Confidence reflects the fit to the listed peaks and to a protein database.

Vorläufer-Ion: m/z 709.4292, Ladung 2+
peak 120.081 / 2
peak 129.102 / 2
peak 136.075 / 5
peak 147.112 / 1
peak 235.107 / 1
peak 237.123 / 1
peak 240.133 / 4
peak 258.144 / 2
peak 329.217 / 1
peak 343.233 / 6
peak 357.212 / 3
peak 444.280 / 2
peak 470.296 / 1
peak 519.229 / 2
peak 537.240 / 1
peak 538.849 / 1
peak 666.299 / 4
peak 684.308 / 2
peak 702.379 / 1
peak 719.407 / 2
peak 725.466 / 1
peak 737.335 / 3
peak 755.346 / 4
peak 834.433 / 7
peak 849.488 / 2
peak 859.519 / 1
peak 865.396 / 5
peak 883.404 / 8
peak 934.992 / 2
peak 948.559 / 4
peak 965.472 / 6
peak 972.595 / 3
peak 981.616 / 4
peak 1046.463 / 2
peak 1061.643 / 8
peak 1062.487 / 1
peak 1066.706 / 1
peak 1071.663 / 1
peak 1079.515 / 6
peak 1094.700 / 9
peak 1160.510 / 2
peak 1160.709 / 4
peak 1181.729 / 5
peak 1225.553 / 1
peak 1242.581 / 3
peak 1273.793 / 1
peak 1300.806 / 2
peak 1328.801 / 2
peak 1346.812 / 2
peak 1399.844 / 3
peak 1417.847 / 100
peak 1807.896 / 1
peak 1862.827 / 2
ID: GSLVIVRAGKISFA, 99%
Modifications: none | Intensity explained: 64% | Cleavages seen: 10 of 13 | Source protein: Transferrin receptor protein 1 (TFRC, A0AAA9U1C1) | Position in protein: 298-311 | Taxon: Bos taurus
Matched peaks:
mz,ion
120.081,imm F
237.123,y2
240.133,b3-H2O
258.144,b3
329.217,a4
357.212,b4
470.296,b5
538.849,b11-H2O^2+
725.466,b7
849.488,y8
948.559,y9
981.616,b10
1061.643,y10
1066.706,a11
1094.700,b11
1160.709,y11
1181.729,b12
1273.793,y12
1300.806,a13
1328.801,b13
1417.847,prec

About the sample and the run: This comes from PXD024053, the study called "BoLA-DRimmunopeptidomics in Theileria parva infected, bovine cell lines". In terms of species, the sample is from Bos taurus. Digestion protocol: none (no protease).